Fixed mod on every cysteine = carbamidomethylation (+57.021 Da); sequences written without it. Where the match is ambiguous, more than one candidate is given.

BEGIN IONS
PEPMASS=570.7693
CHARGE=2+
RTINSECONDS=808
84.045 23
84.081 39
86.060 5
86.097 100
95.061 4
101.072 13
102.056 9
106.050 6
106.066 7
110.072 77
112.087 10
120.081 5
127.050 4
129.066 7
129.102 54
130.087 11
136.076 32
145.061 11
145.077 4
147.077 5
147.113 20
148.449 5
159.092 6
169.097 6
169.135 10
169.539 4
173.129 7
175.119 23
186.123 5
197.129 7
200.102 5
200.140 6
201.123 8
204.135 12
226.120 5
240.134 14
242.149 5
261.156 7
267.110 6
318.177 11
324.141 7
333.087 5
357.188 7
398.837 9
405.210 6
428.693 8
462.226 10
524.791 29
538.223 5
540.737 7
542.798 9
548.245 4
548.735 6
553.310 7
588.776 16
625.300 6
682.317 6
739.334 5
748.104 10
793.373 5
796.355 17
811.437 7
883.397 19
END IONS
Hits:
1) GSISGGGYGSGGGK, very high, 99%
Molecular formula: C46H73N15O19 | Monoisotopic mass: 1139.5207 Da | Error: +2.9 ppm | Intensity explained: 48% | Backbone bonds with an ion: 12 of 13 | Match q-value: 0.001 | Protein: Keratin, type II cytoskeletal 2 epidermal (KRT2, P35908) | Residues: 582-595 | Neutral mass: 1139.524 Da | Cleavage: one end was not made by the enzyme | Stretches of unproven order: G1-S2
Peak identities: 86.097 (imm. L/I), 129.102 (y1-H2O), 84.081 (imm. K-NH3), 136.076 (imm. Y), 147.113 (y1), 883.397 (y11), 796.355 (y10), 240.134 (b3-H2O), 204.135 (y2), 145.061 (b2), 318.177 (y4), 130.087 (y1-NH3), 462.226 (y6), 261.156 (y3), 625.300 (y7), 405.210 (y5), 682.317 (y8), 186.123 (y2-H2O), 739.334 (y9), 127.050 (b2-H2O)

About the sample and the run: Organism(s): Plasmodium falciparum 3D7. Experimental condition: material: parasite lysate (asexual erythrocytic stages); genotype: GFP-expressing control; treatment: GFP-Trap immunoprecipitation; time: asynchronous culture; medium: RPMI 1640-albumax with human erythrocytes; extract: GFP-Trap eluate, in-gel tryptic digest. The proteins had been digested by trypsin. MS/MS on Q Exactive HF, fragmentation by HCD.